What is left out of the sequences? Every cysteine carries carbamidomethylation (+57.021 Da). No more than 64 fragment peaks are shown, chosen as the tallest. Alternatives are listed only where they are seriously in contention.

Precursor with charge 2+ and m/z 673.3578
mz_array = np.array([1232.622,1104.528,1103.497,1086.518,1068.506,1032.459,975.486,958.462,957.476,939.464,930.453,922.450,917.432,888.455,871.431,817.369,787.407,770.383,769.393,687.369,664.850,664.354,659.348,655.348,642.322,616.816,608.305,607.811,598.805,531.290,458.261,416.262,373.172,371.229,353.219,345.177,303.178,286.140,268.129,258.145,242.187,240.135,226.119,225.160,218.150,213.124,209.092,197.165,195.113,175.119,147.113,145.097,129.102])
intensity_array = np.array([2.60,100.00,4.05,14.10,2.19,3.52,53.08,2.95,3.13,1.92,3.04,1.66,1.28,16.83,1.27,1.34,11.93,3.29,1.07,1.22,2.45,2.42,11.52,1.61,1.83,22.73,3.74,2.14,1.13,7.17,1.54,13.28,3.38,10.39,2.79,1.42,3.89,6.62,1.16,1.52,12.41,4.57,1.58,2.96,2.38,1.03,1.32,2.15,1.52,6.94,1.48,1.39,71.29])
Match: unassigned
Measured neutral mass: 1344.701 Da

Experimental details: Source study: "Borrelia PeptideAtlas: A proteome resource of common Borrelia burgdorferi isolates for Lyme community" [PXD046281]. Organism: Borreliella burgdorferi. Conditions of this sample: run type: fraction series; strain: B31-5A4; extract: total proteome, high pH reversed-phase fractionation; fraction: fraction 6.